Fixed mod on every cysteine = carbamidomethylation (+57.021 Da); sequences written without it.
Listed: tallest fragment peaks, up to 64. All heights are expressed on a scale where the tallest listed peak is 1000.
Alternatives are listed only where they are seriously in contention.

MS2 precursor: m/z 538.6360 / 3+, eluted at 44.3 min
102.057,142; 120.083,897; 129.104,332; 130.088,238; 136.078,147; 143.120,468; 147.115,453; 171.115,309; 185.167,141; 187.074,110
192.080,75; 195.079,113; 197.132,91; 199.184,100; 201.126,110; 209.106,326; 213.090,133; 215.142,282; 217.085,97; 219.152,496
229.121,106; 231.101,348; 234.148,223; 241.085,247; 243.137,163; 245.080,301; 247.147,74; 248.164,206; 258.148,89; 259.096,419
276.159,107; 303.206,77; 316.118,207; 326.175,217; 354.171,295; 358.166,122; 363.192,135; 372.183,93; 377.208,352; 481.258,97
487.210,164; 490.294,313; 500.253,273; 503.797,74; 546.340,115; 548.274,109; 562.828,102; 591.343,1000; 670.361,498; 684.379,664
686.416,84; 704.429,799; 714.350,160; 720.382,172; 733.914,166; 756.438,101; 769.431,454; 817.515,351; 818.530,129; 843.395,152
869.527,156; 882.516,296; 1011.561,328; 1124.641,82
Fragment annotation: 147.115 [y1], 303.206 [y3], 684.379 [y12²⁺], 733.914 [y13²⁺], 247.147 [b2], 129.104 [y1-H2O], 130.088 [y1-NH3], 219.152 [a2], 102.057 [Imm-E], 120.083 [Imm-F], 136.078 [Imm-Y]
Proposed sequence: FVYRPEYLATAGVK
P(correct): 0.90
Molecular formula: C77H116N18O20
Calculated mass: 1612.8613 Da
Intensity explained: 24%
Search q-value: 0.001
Source protein: Uncharacterized protein (CNY62_02905, A0A291BW23)
Protein's organism: Brochothrix thermosphacta
Measured neutral mass: 1612.886 Da
Residues the ladder does not order: Y3-A11, G12-V13
Probable second peptide in the scan: EEILTLTEK, 2+, precursor 538.31. Ions: 259.096 [b2], 276.159 [y2], 372.183 [b3], 377.208 [y3], 490.294 [y4], 591.343 [y5], 704.429 [y6], 817.515 [y7]

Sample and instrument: Recorded for this sample: material: bacterial cells; medium: meat simulation medium; time: exponential growth phase. Digestion of the proteins employed trypsin. Acquisition: HCD on Q Exactive HF-X.